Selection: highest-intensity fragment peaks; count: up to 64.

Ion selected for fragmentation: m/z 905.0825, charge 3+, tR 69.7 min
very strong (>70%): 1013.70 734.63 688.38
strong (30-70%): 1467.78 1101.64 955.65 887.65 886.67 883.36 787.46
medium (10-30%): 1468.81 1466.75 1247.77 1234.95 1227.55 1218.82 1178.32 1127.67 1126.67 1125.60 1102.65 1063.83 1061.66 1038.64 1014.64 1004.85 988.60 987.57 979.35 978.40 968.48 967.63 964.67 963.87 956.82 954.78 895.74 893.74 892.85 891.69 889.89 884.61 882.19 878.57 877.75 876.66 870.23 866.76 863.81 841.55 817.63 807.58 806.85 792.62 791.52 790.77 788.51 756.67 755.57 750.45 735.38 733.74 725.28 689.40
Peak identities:
y6: 688.38
y7: 787.46
y9: 987.57
y10: 1101.64
b13(2+): 806.85
b17(2+): 1013.70
y7 13C: 788.51
y9 13C: 988.60
y10 13C: 1102.65
Sequence: LM[+15.9949]GVDELHM[+15.9949]YDLYNSIVPDAEEK
Certainty: 0.85
Calculated mass: 2712.2299 Da; Error: -1.6 ppm; Intensity explained: 25%; Cleavages seen: 4 of 22; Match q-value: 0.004; Source protein: Oligopeptidase F (SAMN02745229_00304, A0A1M5QH76); Protein's organism: Butyrivibrio fibrisolvens; Measured neutral mass: 2712.226 Da

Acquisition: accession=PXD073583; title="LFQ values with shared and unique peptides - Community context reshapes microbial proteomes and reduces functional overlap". Synthetic consortia of gut-derived bacteria were grown as single cultures, pairwise cultures and four-member communities in YCFA medium with wheat straw fiber or fructose as the carbon source. Proteomes of cell pellets and supernatants were profiled to test how community partners, versus carbon source, shape each species' protein abundance and functional overlap. Experimental condition: medium: YCFA medium. The sample was digested using trypsin. How were the ions fragmented? By CID. Fragments were measured at unit resolution, so match them within 0.5 m/z.